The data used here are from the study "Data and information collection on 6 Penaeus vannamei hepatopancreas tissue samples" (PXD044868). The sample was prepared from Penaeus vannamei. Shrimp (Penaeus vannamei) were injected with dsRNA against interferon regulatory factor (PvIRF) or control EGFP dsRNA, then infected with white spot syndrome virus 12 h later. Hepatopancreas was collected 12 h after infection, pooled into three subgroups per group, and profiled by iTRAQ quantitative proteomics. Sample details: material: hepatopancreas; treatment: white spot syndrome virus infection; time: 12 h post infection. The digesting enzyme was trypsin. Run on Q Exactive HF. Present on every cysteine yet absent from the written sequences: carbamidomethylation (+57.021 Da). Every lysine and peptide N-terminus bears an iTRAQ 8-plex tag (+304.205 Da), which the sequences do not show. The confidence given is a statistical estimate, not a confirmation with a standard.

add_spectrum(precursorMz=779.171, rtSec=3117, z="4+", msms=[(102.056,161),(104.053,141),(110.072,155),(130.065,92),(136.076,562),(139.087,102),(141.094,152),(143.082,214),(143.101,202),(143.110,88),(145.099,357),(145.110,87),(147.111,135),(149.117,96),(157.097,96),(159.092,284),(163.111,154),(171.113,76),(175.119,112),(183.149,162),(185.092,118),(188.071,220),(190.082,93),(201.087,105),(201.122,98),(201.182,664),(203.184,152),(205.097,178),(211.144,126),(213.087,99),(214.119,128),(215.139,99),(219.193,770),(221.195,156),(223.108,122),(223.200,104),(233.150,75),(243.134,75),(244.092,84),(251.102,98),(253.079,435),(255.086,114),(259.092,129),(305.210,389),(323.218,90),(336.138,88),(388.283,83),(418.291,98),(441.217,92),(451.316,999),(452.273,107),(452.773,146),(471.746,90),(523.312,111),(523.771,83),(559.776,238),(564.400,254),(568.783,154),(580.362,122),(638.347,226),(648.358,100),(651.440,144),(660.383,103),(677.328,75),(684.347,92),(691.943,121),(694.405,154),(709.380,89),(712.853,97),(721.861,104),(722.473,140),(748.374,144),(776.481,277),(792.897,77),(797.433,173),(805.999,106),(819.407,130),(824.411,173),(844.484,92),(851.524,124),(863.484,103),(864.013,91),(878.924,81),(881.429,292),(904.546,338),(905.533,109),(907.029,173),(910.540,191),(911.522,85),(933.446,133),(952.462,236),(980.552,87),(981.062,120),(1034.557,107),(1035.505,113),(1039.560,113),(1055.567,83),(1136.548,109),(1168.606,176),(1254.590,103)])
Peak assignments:
102.056: imm. E
244.092: int ADG
305.210: cleaved tag
451.316: y1
452.273: b1
523.312: b2
564.400: y2
638.347: b3
651.440: y3
691.943: y7++
709.380: b4
722.473: y4
805.999: y9++
824.411: b5
851.524: y5
881.429: b6
907.029: y11++
952.462: b7
980.552: y12++
981.062: y12++ isotope
1035.505: b8-H2O
1136.548: b9-H2O
ID: FADADGATTFSDLDKVEASLK [high]
Molecular formula: C117[13C]21H221N32[15N]3O45
Bonds covered: 16 of 20
Specificity: one end was not made by the enzyme